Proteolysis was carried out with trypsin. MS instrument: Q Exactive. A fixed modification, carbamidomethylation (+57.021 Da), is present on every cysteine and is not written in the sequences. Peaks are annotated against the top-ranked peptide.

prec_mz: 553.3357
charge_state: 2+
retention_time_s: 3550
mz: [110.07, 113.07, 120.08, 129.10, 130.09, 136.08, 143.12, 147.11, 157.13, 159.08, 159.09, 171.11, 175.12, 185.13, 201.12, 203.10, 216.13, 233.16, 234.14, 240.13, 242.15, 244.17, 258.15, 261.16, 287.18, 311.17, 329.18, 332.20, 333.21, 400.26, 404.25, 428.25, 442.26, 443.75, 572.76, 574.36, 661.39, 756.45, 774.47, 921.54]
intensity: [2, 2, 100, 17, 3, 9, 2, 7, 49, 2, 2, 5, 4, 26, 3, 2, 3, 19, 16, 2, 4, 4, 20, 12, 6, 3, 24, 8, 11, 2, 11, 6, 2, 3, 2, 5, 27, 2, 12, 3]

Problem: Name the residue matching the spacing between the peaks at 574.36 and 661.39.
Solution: A gap of 87.03 fits serine (S), residue mass 87.03.

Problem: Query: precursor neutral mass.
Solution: 1104.657 Da. Working: subtract the proton mass 1.00728 from the m/z, then multiply by 2.

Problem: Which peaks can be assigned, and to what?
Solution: 147.11 y1 +K; 234.14 y2 +S; 333.21 y3 +V; 404.25 y4 +A; 574.36 y6 +GL; 661.39 y7 +S; 774.47 y8 +L; 921.54 y9 +F; 185.13 b2 +AL; 332.20 b3 +F; 129.10 y1-H2O; 130.09 y1-NH3; 216.13 y2-H2O; 756.45 y8-H2O; 157.13 a2; 143.12 int GL-CO; 171.11 int GL; 201.12 int LS; 233.16 int LF-CO; 240.13 int LSG-H2O; 242.15 int GLA; 258.15 int LSG; 261.16 int LF; 329.18 int SGLA; 120.08 imm. F

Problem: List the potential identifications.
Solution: {"ALFLSGLAVSK": 0.99}

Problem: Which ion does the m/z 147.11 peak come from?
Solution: The m/z 147.11 peak is y1, meaning the last residue (K), charge 1+.

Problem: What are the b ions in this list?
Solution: b2 and b3.